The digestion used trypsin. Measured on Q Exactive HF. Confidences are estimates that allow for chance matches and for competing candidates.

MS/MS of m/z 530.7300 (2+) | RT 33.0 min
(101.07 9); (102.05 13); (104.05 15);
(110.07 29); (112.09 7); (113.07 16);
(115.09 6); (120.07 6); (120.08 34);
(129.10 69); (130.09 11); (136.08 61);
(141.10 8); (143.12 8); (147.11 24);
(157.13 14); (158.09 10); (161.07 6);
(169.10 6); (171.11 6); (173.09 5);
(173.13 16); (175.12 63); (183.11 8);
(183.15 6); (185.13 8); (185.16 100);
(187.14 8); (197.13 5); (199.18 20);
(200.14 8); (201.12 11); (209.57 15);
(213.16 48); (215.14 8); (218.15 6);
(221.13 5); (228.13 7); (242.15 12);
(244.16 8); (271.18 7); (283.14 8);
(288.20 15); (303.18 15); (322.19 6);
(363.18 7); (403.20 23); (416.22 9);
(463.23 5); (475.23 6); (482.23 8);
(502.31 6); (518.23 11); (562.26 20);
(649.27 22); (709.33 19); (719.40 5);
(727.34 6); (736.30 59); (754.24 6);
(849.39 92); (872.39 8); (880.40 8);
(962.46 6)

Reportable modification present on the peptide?
No modifications to list.

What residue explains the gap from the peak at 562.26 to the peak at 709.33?
The gap amounts to 147.07; the matching residue is phenylalanine (F) at residue mass 147.07.

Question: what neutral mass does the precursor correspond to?
1059.445 Da, where the mass equals 2 times (m/z − 1.00728).

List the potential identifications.
GMYFSGDGAR
Match confidence: 99%

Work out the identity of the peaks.
175.12 [y1]; 303.18 [y3]; 475.23 [y5]; 562.26 [y6]; 709.33 [y7]; 872.39 [y8]; 158.09 [y1-NH3]; 161.07 [a2]; 104.05 [Imm-M]; 112.09 [Imm-R-NH3]; 120.08 [Imm-F]; 136.08 [Imm-Y]

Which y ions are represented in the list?
y1, y3, y5, y6, y7 and y8.

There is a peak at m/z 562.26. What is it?
The peak at m/z 562.26 comes from y6, that is, the last 6 residues (SGDGAR), charge 1+.

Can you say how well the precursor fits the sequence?
The error is +1.0 ppm relative to the theoretical m/z of 530.7295.

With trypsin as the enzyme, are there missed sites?
Missed cleavages: none.